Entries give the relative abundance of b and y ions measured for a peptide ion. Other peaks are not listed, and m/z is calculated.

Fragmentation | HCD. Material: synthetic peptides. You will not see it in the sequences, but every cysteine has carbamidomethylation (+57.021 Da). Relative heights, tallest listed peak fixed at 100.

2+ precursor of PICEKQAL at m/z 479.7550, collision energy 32
132.102 : 46% y1
203.139 : 33% y2
211.144 : 67% b2
371.175 : 29% b3
414.208 : 25% b7++
459.293 : 20% y4
500.217 : 30% b4
628.312 : 34% b5
748.366 : 100% y6
861.450 : 20% y7

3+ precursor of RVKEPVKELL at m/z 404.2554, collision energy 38
132.102 : 68% y1
192.640 : 3% b3++
245.186 : 10% y2
256.177 : 74% b2
257.161 : 59% b4++
305.687 : 23% b5++
349.726 : 9% y6++
355.221 : 6% b6++
374.229 : 2% y3
384.272 : 100% b3
419.269 : 6% b7++
483.790 : 15% b8++
502.324 : 29% y4
513.314 : 53% b4
601.392 : 9% y5
610.367 : 7% b5
698.445 : 6% y6
709.436 : 32% b6
837.531 : 6% b7
966.573 : 2% b8

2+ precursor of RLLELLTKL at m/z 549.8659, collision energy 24
132.102 : 9% y1
260.197 : 27% y2
361.245 : 14% y3
420.271 : 6% b7++
484.319 : 14% b8++
512.319 : 6% b4
587.413 : 7% y5
625.403 : 10% b5
738.487 : 55% b6
839.535 : 100% b7
967.630 : 7% b8

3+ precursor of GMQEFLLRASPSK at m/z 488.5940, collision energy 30
147.113 : 17% y1
189.069 : 25% b2
234.145 : 6% y2
317.128 : 6% b3
323.188 : 5% y6++
331.198 : 25% y3
379.730 : 18% y7++
418.230 : 5% y4
436.272 : 18% y8++
489.267 : 14% y5
509.806 : 43% y9++
574.327 : 74% y10++
638.356 : 100% y11++
645.368 : 6% y6
758.452 : 11% y7
871.536 : 11% y8
1018.604 : 15% y9
1147.647 : 3% y10

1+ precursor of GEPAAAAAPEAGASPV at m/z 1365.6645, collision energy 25
215.139 : 2% y2
355.161 : 2% b4
426.198 : 8% b5
497.235 : 9% b6
501.267 : 4% y6
568.273 : 16% b7
639.310 : 59% b8
727.362 : 100% y8
736.362 : 3% b9
798.399 : 20% y9
865.405 : 8% b10
869.436 : 6% y10
936.442 : 17% b11
940.473 : 4% y11
993.464 : 9% b12
1011.511 : 2% y12
1064.501 : 27% b13
1151.533 : 47% b14
1179.600 : 17% y14
1248.585 : 1% b15

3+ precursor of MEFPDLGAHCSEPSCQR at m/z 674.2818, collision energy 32
175.119 : 9% y1
261.090 : 92% b2
303.178 : 2% y2
324.150 : 5% y5++
408.159 : 10% b3
463.208 : 2% y3
550.240 : 4% y4
580.732 : 21% y9++
616.251 : 4% y10++
644.761 : 14% y11++
647.293 : 48% y5
701.304 : 38% y12++
733.323 : 1% b6
758.817 : 22% y13++
776.336 : 7% y6
807.343 : 100% y14++
863.368 : 21% y7
880.878 : 41% y15++
945.399 : 5% y16++
1023.398 : 27% y8
1160.457 : 16% y9
1231.494 : 4% y10
1288.516 : 9% y11
1516.627 : 2% y13

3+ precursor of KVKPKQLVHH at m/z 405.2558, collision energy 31
156.077 : 100% y1
228.171 : 5% b2
291.210 : 1% b5++
293.136 : 8% y2
356.266 : 2% b3
392.204 : 4% y3
429.751 : 11% y7++
493.798 : 7% y8++
505.288 : 8% y4
529.845 : 4% b9++
543.333 : 7% y9++
633.347 : 3% y5
858.494 : 9% y7
921.624 : 2% b8

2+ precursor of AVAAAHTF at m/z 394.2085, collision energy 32
166.086 : 19% y1
171.113 : 100% b2
238.119 : 2% y4++
242.150 : 14% b3
267.134 : 9% y2
404.193 : 54% y3
475.230 : 19% y4
546.267 : 24% y5
617.304 : 65% y6

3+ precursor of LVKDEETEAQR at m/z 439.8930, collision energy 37
175.119 : 50% y1
187.611 : 1% y3++
213.160 : 9% b2
303.178 : 22% y2
374.215 : 100% y3
456.282 : 7% b4
503.257 : 66% y4
553.260 : 10% y9++
585.324 : 5% b5
604.305 : 41% y5
733.348 : 9% y6
862.390 : 15% y7
977.417 : 35% y8

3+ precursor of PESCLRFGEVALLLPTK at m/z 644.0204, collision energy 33
147.113 : 19% y1
227.103 : 24% b2
248.160 : 18% y2
314.135 : 4% b3
345.213 : 100% y3
372.179 : 3% b6++
445.713 : 1% b7++
458.297 : 16% y4
538.745 : 18% b9++
571.381 : 6% y5
588.279 : 21% b10++
623.798 : 49% b11++
680.340 : 18% b12++
684.465 : 5% y6
728.948 : 2% y13++
736.882 : 3% b13++
743.350 : 4% b6
755.503 : 8% y7
808.963 : 3% y14++
852.479 : 31% y15++
854.571 : 2% y8
917.001 : 20% y16++
947.440 : 1% b8
1076.483 : 8% b9
1175.551 : 2% b10
1246.589 : 13% b11
1472.757 : 3% b13

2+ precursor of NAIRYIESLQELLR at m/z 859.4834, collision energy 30
175.119 : 100% y1
186.087 : 32% b2
288.203 : 11% y2
299.171 : 26% b3
401.287 : 42% y3
455.272 : 17% b4
594.822 : 15% b10++
659.344 : 41% b11++
710.401 : 15% y11++
766.943 : 11% y12++
772.428 : 14% b13++
858.504 : 70% y7
947.495 : 29% b8
987.547 : 35% y8
1060.579 : 14% b9
1100.631 : 23% y9
1263.694 : 56% y10
1317.680 : 50% b11
1430.764 : 17% b12
1543.848 : 29% b13

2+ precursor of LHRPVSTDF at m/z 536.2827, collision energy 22
166.086 : 14% y1
251.150 : 20% b2
281.113 : 17% y2
345.706 : 1% b6++
382.161 : 4% y3
396.230 : 8% b7++
407.251 : 20% b3
453.743 : 100% b8++
469.193 : 5% y4
479.741 : 33% y8++
603.373 : 11% b5
665.314 : 20% y6
690.405 : 7% b6
791.452 : 12% b7
821.415 : 29% y7
906.479 : 18% b8
958.474 : 2% y8

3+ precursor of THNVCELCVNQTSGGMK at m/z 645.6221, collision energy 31
147.113 : 11% y1
239.114 : 26% b2
240.118 : 1% y5++
278.153 : 6% y2
306.632 : 4% b5++
335.175 : 7% y3
353.157 : 18% b3
371.153 : 17% b6++
392.196 : 21% y4
411.692 : 3% y8++
427.695 : 12% b7++
452.225 : 37% b4
461.227 : 2% y9++
479.228 : 35% y5
507.710 : 5% b8++
541.242 : 2% y10++
557.244 : 1% b9++
580.276 : 59% y6
612.256 : 29% b5
678.295 : 2% b11++
708.334 : 27% y7
741.298 : 87% b6
822.377 : 100% y8
854.383 : 54% b7
921.446 : 45% y9
1014.413 : 30% b8
1081.476 : 28% y10
1113.482 : 6% b9
1194.561 : 3% y11
1227.525 : 3% b10

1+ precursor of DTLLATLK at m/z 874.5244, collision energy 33
147.113 : 23% y1
217.082 : 23% b2
260.197 : 23% y2
330.166 : 100% b3
361.245 : 58% y3
432.282 : 50% y4
443.250 : 62% b4
514.287 : 31% b5
545.366 : 27% y5
615.335 : 19% b6
658.450 : 8% y6
728.419 : 2% b7
759.497 : 6% y7